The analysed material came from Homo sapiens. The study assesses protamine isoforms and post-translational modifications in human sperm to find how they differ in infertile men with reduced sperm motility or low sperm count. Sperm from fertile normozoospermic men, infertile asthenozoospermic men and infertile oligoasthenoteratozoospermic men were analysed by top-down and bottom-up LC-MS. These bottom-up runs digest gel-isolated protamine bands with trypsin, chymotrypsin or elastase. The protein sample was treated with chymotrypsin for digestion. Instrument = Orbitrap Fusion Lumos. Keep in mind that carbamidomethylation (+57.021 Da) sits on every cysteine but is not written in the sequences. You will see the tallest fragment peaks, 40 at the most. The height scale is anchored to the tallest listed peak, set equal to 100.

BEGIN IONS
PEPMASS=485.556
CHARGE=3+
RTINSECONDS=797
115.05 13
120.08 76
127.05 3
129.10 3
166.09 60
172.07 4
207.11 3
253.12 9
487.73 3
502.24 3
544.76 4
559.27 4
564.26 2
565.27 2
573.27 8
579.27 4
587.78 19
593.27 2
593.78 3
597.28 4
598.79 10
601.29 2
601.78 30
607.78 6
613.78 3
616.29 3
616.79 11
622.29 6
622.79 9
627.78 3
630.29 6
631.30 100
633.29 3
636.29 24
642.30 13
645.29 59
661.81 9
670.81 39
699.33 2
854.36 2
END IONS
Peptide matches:
* GGGSSRVCGRGGGGSF | 0.99
Share of listed intensity explained: 66%
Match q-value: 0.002
Source protein: Keratin, type I cytoskeletal 9 (KRT9, P35527)
Protein positions: 54-69
Protein's organism: Homo sapiens
Precursor neutral mass: 1453.646 Da
Residues whose order the peaks leave open: S5-R6, C8-R10
Labelled peaks: 166.09 y1 +F | 253.12 y2 +S | 854.36 y9 | 598.79 y12^2 +SRV | 642.30 y13^2 +S | 670.81 y14^2 +G | 699.33 y15^2 +G | 115.05 b2 +GG | 172.07 b3 +G | 502.24 b6 +SSR | 487.73 b10^2 | 544.76 b12^2 +GG | 573.27 b13^2 +G | 601.78 b14^2 +G | 645.29 b15^2 +S | 633.29 y13-18^2 | 661.81 y14-18^2 | 564.26 b13-18^2 | 593.27 b14-17^2 | 636.29 b15-18^2 | 120.08 immonium F